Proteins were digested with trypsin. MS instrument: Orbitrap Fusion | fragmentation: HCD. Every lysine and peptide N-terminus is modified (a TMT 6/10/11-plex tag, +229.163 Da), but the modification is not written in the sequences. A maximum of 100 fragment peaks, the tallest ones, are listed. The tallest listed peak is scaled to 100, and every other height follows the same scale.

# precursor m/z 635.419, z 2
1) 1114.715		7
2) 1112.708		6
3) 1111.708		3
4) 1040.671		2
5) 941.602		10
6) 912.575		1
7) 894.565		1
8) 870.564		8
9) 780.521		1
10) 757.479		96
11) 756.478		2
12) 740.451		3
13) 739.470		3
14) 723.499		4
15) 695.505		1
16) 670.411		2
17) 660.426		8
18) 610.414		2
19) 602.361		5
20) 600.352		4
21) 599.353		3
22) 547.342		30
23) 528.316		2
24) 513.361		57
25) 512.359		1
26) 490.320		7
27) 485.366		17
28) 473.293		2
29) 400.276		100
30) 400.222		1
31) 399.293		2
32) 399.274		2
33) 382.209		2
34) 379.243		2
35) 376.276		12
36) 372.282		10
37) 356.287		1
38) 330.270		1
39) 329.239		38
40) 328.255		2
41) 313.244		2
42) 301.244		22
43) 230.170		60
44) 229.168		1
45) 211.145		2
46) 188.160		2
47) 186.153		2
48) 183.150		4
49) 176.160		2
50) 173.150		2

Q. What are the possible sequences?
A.
- VAIPIGNK: 0.99

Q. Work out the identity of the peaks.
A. 376.276 [y1]; 490.320 [y2]; 547.342 [y3]; 660.426 [y4]; 757.479 [y5]; 379.243 [y5²⁺]; 870.564 [y6]; 941.602 [y7]; 329.239 [b1]; 400.276 [b2]; 513.361 [b3]; 610.414 [b4]; 723.499 [b5]; 780.521 [b6]; 894.565 [b7]; 473.293 [y2-NH3]; 740.451 [y5-NH3]; 301.244 [a1]; 372.282 [a2]; 485.366 [a3]; 695.505 [a5]; 183.150 [internal IP-CO]; 211.145 [internal IP]; 382.209 [internal PIGN]; 230.170 [whole tag]

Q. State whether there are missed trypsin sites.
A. It has none.

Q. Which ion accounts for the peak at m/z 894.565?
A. The peak at m/z 894.565 comes from b7, that is, the first 7 residues (VAIPIGN), charge 1+.